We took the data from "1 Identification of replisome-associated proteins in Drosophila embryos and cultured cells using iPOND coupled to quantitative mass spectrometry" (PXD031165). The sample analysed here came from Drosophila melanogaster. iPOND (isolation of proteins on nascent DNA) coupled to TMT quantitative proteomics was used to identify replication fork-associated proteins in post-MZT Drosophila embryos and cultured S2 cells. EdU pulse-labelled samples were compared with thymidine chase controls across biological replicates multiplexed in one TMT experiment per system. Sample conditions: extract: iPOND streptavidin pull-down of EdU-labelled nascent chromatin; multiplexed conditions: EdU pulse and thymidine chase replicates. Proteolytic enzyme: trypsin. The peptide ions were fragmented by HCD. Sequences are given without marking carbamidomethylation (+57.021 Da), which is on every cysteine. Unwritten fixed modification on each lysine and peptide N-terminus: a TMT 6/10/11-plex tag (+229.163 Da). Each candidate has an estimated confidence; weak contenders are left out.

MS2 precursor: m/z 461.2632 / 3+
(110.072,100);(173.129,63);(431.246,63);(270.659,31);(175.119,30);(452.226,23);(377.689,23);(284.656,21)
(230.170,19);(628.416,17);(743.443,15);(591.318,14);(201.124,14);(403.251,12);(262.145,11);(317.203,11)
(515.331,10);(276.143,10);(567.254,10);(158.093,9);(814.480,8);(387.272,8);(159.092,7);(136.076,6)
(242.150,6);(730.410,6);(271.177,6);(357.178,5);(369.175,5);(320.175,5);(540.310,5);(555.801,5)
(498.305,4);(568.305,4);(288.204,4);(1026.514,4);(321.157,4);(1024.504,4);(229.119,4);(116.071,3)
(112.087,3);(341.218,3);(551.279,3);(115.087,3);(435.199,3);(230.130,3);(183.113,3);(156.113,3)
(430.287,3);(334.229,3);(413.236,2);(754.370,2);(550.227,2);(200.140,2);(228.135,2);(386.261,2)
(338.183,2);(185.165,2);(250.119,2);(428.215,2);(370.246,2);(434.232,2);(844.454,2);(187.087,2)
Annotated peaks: 110.072 immonium H; 431.246 b2; 175.119 y1; 377.689 b5^2+; 284.656 b3^2+; 230.170 tag ion; 628.416 y5; 743.443 y6; 201.124 internal DL-CO; 403.251 a2; 317.203 b1; 515.331 y4; 276.143 b3-NH3^2+; 158.093 y1-NH3; 814.480 y7; 387.272 y3; 242.150 internal LQ; 271.177 y2-NH3; 357.178 internal DLQ; 369.175 b5-NH3^2+; 320.175 b4^2+; 540.310 a3; 498.305 y4-NH3; 568.305 b3; 288.204 y2; 229.119 internal DL; 112.087 immonium R-NH3; 341.218 internal LQV; 551.279 b3-NH3; 413.236 b2-H2O; 754.370 b5; 200.140 internal QV-CO; 228.135 internal QV; 428.215 internal ADLQ; 370.246 y3-NH3; 434.232 b6^2+
Possible sequences:
  SNHADLQVLR (very high, 99%)
PTMs: only the fixed ones
Chemical formula: C56[13C]4H101N18[15N]O18
Mass error: +0.1 ppm
Intensity explained: 66%
Bonds covered: 9 of 9
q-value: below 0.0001
Species: Drosophila melanogaster
Observed mass: 1380.768 Da
Order not shown by the fragments: none